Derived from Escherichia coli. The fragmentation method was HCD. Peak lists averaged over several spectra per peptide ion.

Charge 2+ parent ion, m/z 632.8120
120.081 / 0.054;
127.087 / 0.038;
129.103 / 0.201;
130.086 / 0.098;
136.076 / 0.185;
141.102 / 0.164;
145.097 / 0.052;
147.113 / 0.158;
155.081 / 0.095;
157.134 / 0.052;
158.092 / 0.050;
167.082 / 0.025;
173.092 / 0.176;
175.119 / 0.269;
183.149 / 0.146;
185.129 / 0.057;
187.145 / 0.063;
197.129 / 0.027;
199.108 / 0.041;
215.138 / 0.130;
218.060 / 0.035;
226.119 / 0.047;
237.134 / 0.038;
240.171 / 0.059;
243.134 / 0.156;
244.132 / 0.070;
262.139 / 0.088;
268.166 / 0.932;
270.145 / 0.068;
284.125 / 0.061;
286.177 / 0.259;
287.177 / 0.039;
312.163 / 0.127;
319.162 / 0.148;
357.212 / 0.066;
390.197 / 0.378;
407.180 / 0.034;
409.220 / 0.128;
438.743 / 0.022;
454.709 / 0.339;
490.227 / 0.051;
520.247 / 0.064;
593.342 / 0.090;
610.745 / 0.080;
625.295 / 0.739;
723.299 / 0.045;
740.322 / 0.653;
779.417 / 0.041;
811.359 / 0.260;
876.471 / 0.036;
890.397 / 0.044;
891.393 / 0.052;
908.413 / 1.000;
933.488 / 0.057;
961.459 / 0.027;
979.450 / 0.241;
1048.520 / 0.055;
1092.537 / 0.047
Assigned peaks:
175.119 → y1
409.220 → y3
625.295 → y5
740.322 → y6
811.359 → y7
908.413 → y8
454.709 → y8++
979.450 → y9
490.227 → y9++
1092.537 → y10
173.092 → b2
286.177 → b3
357.212 → b4
158.092 → y1-NH3
520.247 → y4-H2O
723.299 → y6-NH3
890.397 → y8-H2O
891.393 → y8-NH3
155.081 → b2-H2O
268.166 → b3-H2O
145.097 → a2
157.134 → int IA-CO
185.129 → int IA
187.145 → int TI-CO
197.129 → int TI-H2O
215.138 → int TI
284.125 → int PAN[Deamidated]
136.076 → immonium Y
287.177 → b3 isotope
Best match: ATIAPAN[Deamidated]SEYAR
Confidence: 0.99
Intensity explained: 71%
Bond coverage: 8 of 11
Order taken from the database: A1-T2, S8-E9, Y10-A11